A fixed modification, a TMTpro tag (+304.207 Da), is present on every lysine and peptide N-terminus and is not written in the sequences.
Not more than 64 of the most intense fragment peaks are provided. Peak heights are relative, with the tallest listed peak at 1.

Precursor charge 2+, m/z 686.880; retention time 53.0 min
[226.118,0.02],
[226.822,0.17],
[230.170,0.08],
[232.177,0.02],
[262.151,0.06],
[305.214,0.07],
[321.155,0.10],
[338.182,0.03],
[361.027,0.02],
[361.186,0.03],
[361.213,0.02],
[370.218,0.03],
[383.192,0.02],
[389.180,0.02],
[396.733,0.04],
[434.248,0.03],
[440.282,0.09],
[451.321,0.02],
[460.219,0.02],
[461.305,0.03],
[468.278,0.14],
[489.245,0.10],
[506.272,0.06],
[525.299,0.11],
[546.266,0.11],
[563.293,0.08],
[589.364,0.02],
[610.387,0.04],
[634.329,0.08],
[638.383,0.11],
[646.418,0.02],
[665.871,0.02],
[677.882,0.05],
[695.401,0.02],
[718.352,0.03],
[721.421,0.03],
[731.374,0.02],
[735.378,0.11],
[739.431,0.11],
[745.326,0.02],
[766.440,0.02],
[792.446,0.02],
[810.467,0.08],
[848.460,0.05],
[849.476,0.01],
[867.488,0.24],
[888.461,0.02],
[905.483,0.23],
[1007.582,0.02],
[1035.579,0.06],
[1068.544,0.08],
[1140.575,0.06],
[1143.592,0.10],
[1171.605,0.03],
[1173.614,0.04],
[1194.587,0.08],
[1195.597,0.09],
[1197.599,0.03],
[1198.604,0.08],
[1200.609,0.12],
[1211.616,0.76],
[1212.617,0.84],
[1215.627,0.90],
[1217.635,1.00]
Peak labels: y2+ = 338.182, y4+ = 506.272, y5+ = 563.293, y6+ = 634.329, y7+ = 735.378, y8+ = 848.460, y9+ = 905.483, b1+ = 468.278, b2+ = 525.299, b3+ = 638.383, b4+ = 739.431, b5+ = 810.467, b6+ = 867.488, b8+ = 1035.579, y2-NH3+ = 321.155, y4-NH3+ = 489.245, y5-NH3+ = 546.266, y7-NH3+ = 718.352, y9-NH3+ = 888.461, b4-H2O+ = 721.421, b6-H2O+ = 849.476, a1+ = 440.282, a3+ = 610.387, a8+ = 1007.582, p-H2O++ = 677.882, int(AGP) = 226.118, int(GPAY) = 389.180, whole tag = 305.214
Potential peptides: {"YGITAGPAYR": "85%", "YGLTAGPAYR": "10%"}
PTMs: only the fixed ones; Monoisotopic mass: 1371.7471 Da; Matched intensity: 31%; Bond coverage: 7 of 9; Observed mass: 1371.745 Da; Peptide ends: one end was not made by the enzyme

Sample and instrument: Digested with trypsin. Instrument = Orbitrap Fusion Lumos.